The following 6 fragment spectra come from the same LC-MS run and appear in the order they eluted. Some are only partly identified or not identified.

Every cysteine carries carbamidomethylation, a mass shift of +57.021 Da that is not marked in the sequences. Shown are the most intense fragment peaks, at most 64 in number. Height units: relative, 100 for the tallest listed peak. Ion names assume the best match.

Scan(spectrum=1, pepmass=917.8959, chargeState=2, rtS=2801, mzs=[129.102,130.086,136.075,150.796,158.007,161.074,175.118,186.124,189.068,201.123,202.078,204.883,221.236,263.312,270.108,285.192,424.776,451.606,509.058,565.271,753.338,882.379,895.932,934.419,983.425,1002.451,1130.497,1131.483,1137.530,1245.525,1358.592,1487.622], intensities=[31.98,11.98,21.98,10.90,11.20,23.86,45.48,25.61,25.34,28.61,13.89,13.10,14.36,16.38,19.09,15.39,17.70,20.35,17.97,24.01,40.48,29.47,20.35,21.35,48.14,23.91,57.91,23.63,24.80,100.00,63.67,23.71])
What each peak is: 175.118 -> y1 +R; 565.271 -> y4 +QFD; 753.338 -> y6 +GM; 882.379 -> y7 +E; 983.425 -> y8 +T; 1130.497 -> y9 +F; 1245.525 -> y10 +D; 1358.592 -> y11 +L; 1487.622 -> y12 +E; 189.068 -> b2 +GM; 161.074 -> a2
Possible identities: {"GMGTELDFTEGMQFDR with an M+1 precursor": 0.99}
Source protein: Chaperonin GroEL (groL, E6MF26)

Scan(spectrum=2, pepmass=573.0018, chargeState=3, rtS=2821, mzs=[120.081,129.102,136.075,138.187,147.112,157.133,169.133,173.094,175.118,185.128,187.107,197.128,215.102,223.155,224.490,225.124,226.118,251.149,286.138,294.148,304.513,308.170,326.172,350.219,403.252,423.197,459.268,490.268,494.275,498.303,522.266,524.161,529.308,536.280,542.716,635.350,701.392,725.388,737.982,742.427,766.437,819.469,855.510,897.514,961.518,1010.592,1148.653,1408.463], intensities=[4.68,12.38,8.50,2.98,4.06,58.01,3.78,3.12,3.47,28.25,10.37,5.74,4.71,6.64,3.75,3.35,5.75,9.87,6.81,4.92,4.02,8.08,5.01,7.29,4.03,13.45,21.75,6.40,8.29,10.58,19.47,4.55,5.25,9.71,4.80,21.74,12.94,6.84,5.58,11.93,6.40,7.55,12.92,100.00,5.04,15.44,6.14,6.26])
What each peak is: 175.118 -> y1 +R; 459.268 -> y5; 701.392 -> y7 +EL; 897.514 -> y9 +PV; 1010.592 -> y10 +I; 766.437 -> y15++; 185.128 -> b2 +AI; 819.469 -> b8; 157.133 -> a2; 169.133 -> int. PV-CO; 187.107 -> int. VD-CO; 197.128 -> int. PV; 215.102 -> int. VD; 223.155 -> int. HI-CO; 251.149 -> int. HI; 286.138 -> int. VDA; 308.170 -> int. AVH; 326.172 -> int. PVE; 350.219 -> int. VHI; 423.197 -> int. DAVH
Possible identities: {"AIVDAVHIPVELGGGIR with an M+1 precursor": 0.90}
Source protein: 1-(5-phosphoribosyl)-5-[(5-phosphoribosylamino)methylideneamino] imidazole-4-carboxamide isomerase (hisA, E6MGI8)

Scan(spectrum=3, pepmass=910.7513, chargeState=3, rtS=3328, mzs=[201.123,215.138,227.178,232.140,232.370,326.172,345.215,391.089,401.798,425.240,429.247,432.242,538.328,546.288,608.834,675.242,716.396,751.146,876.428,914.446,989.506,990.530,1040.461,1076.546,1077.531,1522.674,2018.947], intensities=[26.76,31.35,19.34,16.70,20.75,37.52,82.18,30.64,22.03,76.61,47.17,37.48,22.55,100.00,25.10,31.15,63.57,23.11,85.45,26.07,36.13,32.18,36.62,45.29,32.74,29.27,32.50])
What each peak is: 345.215 -> y3 +PTK; 546.288 -> y6 +GGS; 716.396 -> y8 +GL; 876.428 -> y9 +C; 989.506 -> y10 +L; 1076.546 -> y11 +S; 326.172 -> b3-H2O; 425.240 -> b4-H2O; 538.328 -> b5-H2O; 215.138 -> a2; 201.123 -> int. TV
Possible identities: {"EITVLSEDDLDCDFSLCGLGGSPTK with an M+2 precursor": 0.90}
Source protein: Electron transfer flavoprotein small subunit (etfB, E6MI06)

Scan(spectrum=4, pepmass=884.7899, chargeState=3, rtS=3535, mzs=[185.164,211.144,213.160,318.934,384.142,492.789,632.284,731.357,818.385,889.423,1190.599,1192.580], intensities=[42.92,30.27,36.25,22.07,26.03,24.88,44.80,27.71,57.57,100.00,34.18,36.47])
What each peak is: 632.284 -> y5; 731.357 -> y6 +V; 818.385 -> y7 +S; 889.423 -> y8 +A; 1190.599 -> y11 +STL; 213.160 -> b2 +VI; 185.164 -> a2
Possible identities: {"VICLDKLTYAGNLSTLASVMDNPR with an M+1 precursor": 0.85}
Source protein: dTDP-glucose 4,6-dehydratase (rfbB, E6MDK6)

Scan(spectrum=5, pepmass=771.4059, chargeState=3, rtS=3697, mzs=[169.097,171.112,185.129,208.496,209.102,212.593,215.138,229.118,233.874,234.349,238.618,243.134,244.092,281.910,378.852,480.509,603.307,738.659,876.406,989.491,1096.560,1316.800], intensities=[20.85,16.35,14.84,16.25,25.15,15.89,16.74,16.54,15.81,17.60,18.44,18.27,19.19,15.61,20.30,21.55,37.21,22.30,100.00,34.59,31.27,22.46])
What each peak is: 603.307 -> y6; 876.406 -> y9 +GSE; 989.491 -> y10 +L; 243.134 -> b2 +IE; 1096.560 -> b10; 215.138 -> a2; 169.097 -> int. PA; 171.112 -> int. LG; 185.129 -> int. AL; 229.118 -> int. ID; 244.092 -> int. EN
Possible identities: {"IETPALENIDLLLGSEGGDNLK with an M+1 precursor": 0.60}

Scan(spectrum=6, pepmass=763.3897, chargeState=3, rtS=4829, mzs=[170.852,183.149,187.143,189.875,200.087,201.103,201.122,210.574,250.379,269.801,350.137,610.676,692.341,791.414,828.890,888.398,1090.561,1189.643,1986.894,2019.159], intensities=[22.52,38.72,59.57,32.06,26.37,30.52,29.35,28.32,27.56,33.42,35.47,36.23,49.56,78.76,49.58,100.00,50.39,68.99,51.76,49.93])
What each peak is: 692.341 -> y6; 791.414 -> y7 +V; 1090.561 -> y10 +DAI; 1189.643 -> y11 +V; 888.398 -> b8; 187.143 -> a2
Possible identities: {"TLTDDDINPIVDAIVSDLETK with an M+1 precursor": 0.90}
Source protein: Phenylalanine--tRNA ligase beta subunit (pheT, E6MEZ8)

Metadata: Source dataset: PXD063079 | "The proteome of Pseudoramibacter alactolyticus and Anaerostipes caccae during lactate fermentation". Organisms in this study: Anaerostipes caccae and Pseudoramibacter alactolyticus. Proteomics of the chain-elongating bacteria Pseudoramibacter alactolyticus and Anaerostipes caccae grown on lactate with added acetate. For P. alactolyticus, the effect of leaving out acetate on the soluble proteome was also tested by comparing cultures grown on lactate with and without acetate. Sample details: material: cells; time: mid-exponential phase. The protein sample was treated with trypsin for digestion. How were the spectra acquired? On Q Exactive, using HCD.